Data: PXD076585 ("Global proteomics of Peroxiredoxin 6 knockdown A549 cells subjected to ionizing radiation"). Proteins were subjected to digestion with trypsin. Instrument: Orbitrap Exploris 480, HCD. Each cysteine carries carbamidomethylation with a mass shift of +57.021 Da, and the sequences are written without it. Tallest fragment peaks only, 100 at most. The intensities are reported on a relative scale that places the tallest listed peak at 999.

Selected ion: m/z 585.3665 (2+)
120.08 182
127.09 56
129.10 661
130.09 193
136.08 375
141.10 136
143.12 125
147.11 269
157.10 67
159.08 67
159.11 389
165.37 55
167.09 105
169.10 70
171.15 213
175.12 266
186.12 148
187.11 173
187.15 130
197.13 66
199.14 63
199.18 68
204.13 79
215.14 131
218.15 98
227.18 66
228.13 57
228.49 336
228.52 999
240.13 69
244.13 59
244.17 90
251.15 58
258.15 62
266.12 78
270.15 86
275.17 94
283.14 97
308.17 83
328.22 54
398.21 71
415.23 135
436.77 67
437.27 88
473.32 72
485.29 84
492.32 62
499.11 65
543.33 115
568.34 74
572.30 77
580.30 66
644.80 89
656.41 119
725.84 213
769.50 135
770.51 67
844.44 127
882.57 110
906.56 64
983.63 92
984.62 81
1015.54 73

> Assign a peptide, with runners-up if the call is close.
SVTLLIKGPNK, confident

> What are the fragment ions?
129.10  y1-H2O
130.09  y1-NH3
147.11  y1
159.11  a2
169.10  b2-H2O
187.11  b2
244.13  y2-NH3
270.15  b3-H2O
328.22  TLL internal
415.23  y4
492.32  y9^2
543.33  y5
656.41  y6
769.50  y7
882.57  y8
983.63  y9

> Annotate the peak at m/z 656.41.
Identity of m/z 656.41: y6 - the last 6 residues (IKGPNK), charge 1+.